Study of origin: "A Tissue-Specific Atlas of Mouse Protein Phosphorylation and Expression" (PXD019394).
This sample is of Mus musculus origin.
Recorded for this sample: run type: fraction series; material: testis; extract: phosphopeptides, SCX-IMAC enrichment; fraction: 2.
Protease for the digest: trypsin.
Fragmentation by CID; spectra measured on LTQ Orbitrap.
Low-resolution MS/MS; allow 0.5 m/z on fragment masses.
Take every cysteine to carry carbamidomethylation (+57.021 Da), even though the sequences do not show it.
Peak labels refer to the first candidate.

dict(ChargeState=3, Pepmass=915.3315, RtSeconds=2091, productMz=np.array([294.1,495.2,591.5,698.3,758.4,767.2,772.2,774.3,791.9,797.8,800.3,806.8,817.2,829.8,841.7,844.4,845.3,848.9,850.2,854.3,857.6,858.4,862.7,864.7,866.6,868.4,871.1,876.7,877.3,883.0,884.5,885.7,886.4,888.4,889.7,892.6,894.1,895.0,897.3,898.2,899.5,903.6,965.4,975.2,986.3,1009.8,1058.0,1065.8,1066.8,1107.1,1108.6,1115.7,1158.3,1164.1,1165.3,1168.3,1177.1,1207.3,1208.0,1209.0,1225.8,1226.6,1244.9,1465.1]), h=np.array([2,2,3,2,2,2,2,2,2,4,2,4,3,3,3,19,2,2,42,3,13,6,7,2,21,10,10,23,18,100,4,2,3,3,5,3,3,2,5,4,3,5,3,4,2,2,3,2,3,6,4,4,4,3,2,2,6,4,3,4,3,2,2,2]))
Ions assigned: 868.4 = y(7), 591.5 = y(10) 2+ +GKQ, 854.3 = y(14) 2+, 1164.1 = y(19) 2+, 1207.3 = y(20) 2+ +S, 698.3 = b(7), 1225.8 = b(22) 2+, 850.2 = y(7)-H2O, 1209.0 = y(21)-H3PO4 2+, 889.7 = b(17)-H3PO4 2+, 1177.1 = b(22)-H3PO4 2+, 883.0 = parent-H3PO4 3+
Best match: ASATSLS(+79.97)GS(+79.97)DS(+79.97)ETEGKQPCSDDFK
Certainty: 30%
Alternative assignments: ASATSLS(+79.97)GSDS(+79.97)ET(+79.97)EGKQPCSDDFK [15%]; ASATSLS(+79.97)GS(+79.97)DSET(+79.97)EGKQPCSDDFK [10%]; ASATSLSGS(+79.97)DS(+79.97)ET(+79.97)EGKQPCSDDFK [5%]
These differ only in where the modification sits.